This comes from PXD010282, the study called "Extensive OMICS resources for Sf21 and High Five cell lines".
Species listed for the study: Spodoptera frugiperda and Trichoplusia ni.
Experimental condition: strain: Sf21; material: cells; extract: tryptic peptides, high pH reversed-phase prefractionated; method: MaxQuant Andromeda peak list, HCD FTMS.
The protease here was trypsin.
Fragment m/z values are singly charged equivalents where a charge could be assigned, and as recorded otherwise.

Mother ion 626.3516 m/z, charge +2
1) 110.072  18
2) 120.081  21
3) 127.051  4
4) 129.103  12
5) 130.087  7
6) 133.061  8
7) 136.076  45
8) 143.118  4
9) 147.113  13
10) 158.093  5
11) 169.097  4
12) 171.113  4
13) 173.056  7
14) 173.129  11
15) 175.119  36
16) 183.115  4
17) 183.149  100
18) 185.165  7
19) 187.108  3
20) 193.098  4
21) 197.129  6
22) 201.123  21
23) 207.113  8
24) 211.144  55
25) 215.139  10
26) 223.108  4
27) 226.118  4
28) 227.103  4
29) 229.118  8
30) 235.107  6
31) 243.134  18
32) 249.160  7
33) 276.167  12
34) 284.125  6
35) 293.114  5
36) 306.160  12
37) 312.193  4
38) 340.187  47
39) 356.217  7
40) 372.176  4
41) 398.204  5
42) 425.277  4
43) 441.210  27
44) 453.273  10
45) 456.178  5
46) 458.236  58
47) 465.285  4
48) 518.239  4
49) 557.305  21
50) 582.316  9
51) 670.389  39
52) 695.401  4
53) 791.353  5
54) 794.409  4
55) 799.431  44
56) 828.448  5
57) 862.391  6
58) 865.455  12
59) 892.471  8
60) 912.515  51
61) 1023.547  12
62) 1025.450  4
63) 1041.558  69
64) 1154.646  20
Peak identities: 158.093 -> y1-NH3, 175.119 -> y1, 183.149 -> a2, 197.129 -> int VP, 211.144 -> b2, 215.139 -> int LE-CO, 243.134 -> int LE, 284.125 -> int PGE, 312.193 -> a3, 340.187 -> b3, 356.217 -> int LEL, 372.176 -> int ELE, 425.277 -> a4, 441.210 -> y4-NH3, 453.273 -> b4, 458.236 -> y4, 557.305 -> y5, 582.316 -> b5, 670.389 -> y6, 695.401 -> b6, 799.431 -> y7, 912.515 -> y8, 1023.547 -> y9-H2O, 1041.558 -> y9, 1154.646 -> y10
Peptide: PLELELVPGER (almost certain, 99%)
Modifications: none | Precursor mass error: +1.3 ppm | Explained intensity: 67% | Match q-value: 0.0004 | Order not fixed by the main ion series: P8-E10